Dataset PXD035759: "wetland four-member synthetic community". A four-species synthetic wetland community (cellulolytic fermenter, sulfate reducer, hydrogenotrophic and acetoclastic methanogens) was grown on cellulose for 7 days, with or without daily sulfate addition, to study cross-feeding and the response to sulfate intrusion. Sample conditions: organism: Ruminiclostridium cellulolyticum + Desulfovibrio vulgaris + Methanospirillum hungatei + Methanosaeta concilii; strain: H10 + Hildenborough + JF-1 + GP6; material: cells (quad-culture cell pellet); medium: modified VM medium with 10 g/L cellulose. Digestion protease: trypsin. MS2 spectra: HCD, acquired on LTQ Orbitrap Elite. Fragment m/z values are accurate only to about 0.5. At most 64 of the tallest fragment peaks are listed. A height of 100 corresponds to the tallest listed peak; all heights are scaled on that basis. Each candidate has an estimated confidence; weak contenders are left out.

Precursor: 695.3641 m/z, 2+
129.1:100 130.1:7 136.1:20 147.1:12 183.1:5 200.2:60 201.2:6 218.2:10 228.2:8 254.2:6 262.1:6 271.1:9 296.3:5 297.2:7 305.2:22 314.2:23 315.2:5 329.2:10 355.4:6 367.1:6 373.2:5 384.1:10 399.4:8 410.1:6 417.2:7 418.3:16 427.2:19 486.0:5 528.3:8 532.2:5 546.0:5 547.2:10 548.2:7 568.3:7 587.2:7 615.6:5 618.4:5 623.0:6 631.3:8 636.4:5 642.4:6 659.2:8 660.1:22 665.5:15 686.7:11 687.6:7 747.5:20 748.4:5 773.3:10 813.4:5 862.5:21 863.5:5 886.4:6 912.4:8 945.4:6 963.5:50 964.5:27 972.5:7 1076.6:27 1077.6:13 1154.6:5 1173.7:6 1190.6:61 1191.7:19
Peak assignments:
ion	m/z
y1-H2O+	129.1
y1+	147.1
b2-NH3+	183.1
b2+	200.2
y2+	218.2
b3-H2O+	296.3
b3-NH3+	297.2
y3+	305.2
b3+	314.2
a4+	399.4
b4-NH3+	410.1
y4+	418.3
b4+	427.2
b5+	528.3
y6+	618.4
y12++	660.1
precursor-H2O++	686.7
y7+	747.5
y7+ iso1	748.4
y8+	862.5
y8+ iso1	863.5
y9-H2O+	945.4
y9+	963.5
y9+ iso1	964.5
b9+	972.5
y10+	1076.6
y10+ iso1	1077.6
b11-H2O+	1154.6
y11-NH3+	1173.7
y11+	1190.6
y11+ iso1	1191.7
Likeliest peptide: AKNITDEAEISAK 99%
Modifications: none | Calculated mass: 1388.7147 Da | Precursor mass error: -0.8 ppm | Share of listed intensity explained: 72% | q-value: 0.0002 | Protein: DivIVA family protein (Ccel_3443, B8I1U6) | Protein positions: 90-102 | Taxon: Ruminiclostridium cellulolyticum